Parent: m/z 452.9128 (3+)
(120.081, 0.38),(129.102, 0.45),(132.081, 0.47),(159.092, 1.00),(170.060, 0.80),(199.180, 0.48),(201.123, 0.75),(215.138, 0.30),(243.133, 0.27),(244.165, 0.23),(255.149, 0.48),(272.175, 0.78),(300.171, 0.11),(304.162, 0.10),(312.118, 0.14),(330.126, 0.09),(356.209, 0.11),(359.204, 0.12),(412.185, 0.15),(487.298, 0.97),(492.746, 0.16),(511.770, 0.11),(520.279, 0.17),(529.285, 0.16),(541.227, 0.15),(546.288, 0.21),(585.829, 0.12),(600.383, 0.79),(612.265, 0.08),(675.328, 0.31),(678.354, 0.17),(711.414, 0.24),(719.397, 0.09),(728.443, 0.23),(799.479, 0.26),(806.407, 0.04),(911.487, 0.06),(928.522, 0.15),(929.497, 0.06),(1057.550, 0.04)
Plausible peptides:
  WIEEAQLSRPK (0.99)
Cleavages seen: 8 of 10; Observed mass: 1355.717 Da
Peak assignments: y1-H2O (129.102), immonium W (159.092), int(LS) (201.123), int(IE-CO) (215.138), int(IE) (243.133), y2 (244.165), a2 (272.175), b2 (300.171), y6-NH3^2 (356.209), y4 (487.298), y9-H2O^2 (520.279), y9^2 (529.285), y10^2 (585.829), y5 (600.383), y6-NH3 (711.414), y6 (728.443), y7 (799.479), y8-NH3 (911.487), y8 (928.522)

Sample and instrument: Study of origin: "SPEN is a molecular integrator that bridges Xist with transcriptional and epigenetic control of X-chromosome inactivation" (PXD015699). Organism(s): Mus musculus. Sample conditions: material: nuclear extract; extract: GFP-trap immunoprecipitate. Enzyme: trypsin. Acquisition details: instrument Q Exactive HF-X, fragmentation HCD.